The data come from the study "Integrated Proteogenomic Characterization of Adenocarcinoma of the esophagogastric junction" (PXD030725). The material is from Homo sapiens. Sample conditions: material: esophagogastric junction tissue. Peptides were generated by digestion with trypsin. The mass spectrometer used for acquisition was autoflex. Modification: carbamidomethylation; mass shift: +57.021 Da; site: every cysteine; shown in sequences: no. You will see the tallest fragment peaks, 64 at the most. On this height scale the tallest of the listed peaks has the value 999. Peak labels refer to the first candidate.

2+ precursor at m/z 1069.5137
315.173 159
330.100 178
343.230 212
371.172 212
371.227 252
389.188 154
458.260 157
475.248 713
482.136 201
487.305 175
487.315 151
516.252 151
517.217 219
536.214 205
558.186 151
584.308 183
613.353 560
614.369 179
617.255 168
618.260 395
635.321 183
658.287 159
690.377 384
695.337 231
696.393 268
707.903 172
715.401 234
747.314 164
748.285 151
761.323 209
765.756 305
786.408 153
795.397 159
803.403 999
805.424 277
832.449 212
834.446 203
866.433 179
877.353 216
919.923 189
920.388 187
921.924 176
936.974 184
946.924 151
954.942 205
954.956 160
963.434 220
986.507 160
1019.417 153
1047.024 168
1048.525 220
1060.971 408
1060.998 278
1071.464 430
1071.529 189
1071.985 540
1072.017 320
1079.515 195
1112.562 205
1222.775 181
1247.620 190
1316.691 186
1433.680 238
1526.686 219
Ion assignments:
y5	635.321
y7 +PA	803.403
y9 +FE	1079.515
y16^2	919.923
b4	371.227
b6 +EI	613.353
b7-H2O	696.393
a4	343.230
prec-NH3^2	1060.998
Shortlist:
* LSVAEITNACFEPANQM[+15.9949]VK [0.60]
Observed mass: 2137.013 Da